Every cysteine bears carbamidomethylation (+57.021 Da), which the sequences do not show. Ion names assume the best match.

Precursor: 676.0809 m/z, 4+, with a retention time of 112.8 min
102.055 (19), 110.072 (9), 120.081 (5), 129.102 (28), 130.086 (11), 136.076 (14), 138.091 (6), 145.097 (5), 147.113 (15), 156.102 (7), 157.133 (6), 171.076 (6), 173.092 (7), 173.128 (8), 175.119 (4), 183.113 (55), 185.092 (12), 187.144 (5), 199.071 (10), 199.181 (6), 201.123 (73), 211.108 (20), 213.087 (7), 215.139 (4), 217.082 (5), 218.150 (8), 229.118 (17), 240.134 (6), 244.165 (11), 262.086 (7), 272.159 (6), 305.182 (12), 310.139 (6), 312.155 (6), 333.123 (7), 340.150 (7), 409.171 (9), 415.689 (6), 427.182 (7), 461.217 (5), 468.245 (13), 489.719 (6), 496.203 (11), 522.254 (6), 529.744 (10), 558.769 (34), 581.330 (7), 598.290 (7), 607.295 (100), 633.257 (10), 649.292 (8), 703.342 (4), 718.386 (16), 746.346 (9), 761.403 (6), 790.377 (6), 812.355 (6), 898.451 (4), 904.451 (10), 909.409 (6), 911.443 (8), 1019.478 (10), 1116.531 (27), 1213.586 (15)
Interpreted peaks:
mz,ion
147.113,y1 +K
218.150,y2 +A
305.182,y3 +S
468.245,y4 +Y
581.330,y5 +L
718.386,y6 +H
240.134,y6 3+
904.451,y8 +AD
1019.478,y9 +D
1116.531,y10 +P
558.769,y10 2+
1213.586,y11 +P
607.295,y11 2+
229.118,b2 +EV
129.102,y1-H2O
130.086,y1-NH3
598.290,y11-H2O 2+
211.108,b2-H2O
340.150,b3-H2O
427.182,b4-H2O
911.443,b8-H2O
529.744,b9-H2O 2+
102.055,a1
201.123,a2
185.092,int(DP-CO)
199.071,int(ES-H2O)
213.087,int(DP)
217.082,int(ES)
262.086,int(NM(ox))
310.139,int(DPP)
333.123,int(NM(ox)A)
461.217,int(KNM(ox)A)
496.203,int(PPDAD)
649.292,int(PDADHL)
110.072,imm. H
136.076,imm. Y
Potential peptides:
1. EVESLEKNM(ox)AILDPPDADHLYSAK - probable, 90%
Molecular formula: C117H185N29O42S
Calculated mass: 2700.2953 Da
Explained intensity: 72%
Protein match: Cell division cycle and apoptosis regulator protein 1 (CCAR1, Q8IX12)
Residues: 425-448
Precursor neutral mass: 2700.294 Da
Order not shown by the fragments: E1-V2, E3-D13, A17-D18

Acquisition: Sample: Homo sapiens. The proteins underwent trypsin digestion. For these spectra the fragmentation method was HCD.